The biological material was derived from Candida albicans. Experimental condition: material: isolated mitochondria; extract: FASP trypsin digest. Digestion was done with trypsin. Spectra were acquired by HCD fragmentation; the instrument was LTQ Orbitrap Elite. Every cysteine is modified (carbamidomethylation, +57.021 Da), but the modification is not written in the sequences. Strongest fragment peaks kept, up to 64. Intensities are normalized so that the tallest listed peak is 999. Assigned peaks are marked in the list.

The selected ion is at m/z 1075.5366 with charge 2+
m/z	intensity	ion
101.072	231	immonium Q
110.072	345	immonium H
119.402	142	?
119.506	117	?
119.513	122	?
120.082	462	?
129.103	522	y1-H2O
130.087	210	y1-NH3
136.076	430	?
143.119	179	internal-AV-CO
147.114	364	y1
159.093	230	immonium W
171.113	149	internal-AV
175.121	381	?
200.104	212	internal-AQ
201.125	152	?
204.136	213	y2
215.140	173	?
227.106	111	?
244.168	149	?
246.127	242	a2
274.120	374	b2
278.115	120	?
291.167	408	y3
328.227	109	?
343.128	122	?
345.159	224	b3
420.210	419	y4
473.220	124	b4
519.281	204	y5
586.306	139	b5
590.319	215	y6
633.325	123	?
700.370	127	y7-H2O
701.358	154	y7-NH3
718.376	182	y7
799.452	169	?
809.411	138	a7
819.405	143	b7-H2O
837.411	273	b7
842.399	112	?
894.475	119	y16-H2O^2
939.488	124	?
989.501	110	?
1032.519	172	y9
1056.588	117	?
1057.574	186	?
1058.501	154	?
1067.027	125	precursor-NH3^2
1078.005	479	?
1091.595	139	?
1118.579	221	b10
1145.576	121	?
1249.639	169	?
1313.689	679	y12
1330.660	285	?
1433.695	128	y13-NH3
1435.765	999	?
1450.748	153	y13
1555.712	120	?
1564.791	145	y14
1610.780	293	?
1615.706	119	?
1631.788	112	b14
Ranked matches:
  SWAQLNHPAIWQQAVESGK (prob. 90%)
PTMs: none; Explained intensity: 55%; Bond coverage: 14 of 18; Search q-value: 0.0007; Source protein: Mitochondrial group I intron splicing factor CCM1 (PPR11, Q59X34); Protein positions: 808-826; Protein's organism: Candida albicans; Observed mass: 2149.059 Da; Stretches of unproven order: S1-W2, P8-I10, W11-Q12